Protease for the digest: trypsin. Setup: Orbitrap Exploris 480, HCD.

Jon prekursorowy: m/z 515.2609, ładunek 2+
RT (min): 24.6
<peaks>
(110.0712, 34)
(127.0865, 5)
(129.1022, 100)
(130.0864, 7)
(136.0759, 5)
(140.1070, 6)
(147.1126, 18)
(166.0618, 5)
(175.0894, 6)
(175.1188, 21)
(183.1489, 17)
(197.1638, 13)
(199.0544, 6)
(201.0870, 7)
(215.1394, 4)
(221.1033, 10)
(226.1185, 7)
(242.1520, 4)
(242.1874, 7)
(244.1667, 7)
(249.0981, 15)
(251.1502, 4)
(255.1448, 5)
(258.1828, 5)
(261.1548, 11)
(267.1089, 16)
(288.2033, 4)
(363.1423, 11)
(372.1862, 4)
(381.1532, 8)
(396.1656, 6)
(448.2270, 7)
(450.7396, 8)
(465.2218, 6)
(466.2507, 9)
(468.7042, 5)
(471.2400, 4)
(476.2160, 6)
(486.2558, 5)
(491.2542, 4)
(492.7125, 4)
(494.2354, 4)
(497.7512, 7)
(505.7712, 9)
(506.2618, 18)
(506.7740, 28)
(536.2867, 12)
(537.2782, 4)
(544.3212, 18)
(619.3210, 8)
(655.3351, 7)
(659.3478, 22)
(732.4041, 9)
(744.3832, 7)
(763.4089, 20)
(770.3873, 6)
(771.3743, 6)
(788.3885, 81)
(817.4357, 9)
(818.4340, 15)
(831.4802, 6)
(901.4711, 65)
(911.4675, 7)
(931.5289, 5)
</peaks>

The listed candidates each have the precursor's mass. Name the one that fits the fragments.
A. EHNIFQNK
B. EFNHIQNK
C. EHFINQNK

Final answer: A, EHNIFQNK. Ion types: b and y; matched: 8 for A, 3 for B and 5 for C.

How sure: almost certain, 99%
Explained peaks: 110.0712: H immonium, 129.1022: y1-18, 130.0864: y1-17, 147.1126: y1, 249.0981: b2-18, 261.1548: y2, 267.1089: b2, 363.1423: b3-18, 372.1862: y3-17, 381.1532: b3, 450.7396: y7^2+, 494.2354: b4, 506.2618: precursor-18^2+, 536.2867: y4, 763.4089: y6